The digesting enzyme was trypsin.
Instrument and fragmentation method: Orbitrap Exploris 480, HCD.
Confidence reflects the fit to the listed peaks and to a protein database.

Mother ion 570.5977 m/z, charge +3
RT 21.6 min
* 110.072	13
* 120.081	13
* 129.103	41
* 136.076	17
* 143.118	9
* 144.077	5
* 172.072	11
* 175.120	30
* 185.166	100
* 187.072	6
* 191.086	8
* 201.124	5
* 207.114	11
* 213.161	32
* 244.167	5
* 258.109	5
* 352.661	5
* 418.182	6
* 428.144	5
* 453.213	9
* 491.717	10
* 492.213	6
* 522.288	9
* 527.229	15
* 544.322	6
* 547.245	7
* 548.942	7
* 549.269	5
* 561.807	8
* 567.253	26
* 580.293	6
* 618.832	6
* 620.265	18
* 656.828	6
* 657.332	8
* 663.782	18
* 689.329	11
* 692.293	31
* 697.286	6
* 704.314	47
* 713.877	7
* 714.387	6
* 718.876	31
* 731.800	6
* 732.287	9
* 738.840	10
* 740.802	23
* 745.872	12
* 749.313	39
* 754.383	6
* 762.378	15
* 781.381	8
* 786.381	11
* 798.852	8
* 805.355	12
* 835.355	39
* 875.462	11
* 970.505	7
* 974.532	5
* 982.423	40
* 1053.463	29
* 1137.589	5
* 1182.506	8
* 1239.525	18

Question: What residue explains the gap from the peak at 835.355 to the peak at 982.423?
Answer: Between the peaks lies a gap of 147.068, matching phenylalanine (F), for which the residue mass is 147.068.

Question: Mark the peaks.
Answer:
185.166,a2
704.314,y5
982.423,y7
835.355,y6
749.313,y13^2
213.161,b2
692.293,y12^2
175.120,y1
1053.463,y8
567.253,y4
740.802,y13-17^2
620.265,y10^2
663.782,y11^2
1239.525,y10
136.076,Imm-Y
527.229,y8^2
110.072,Imm-H
120.081,Imm-F
172.072,internal NG
491.717,y7^2
453.213,y3
1182.506,y9
798.852,y14^2
187.072,internal GE
418.182,y6^2
352.661,y5^2
258.109,internal GEA
144.077,internal NG-28

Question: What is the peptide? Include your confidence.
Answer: LVNGSGEAFMHNYDR
P(correct): 99%
Apparently also in the isolation window: FKAEVYVLSKEEGGR/3 at m/z 571.31, with y7 762.378, y8 875.462, y9 974.532, y10 1137.589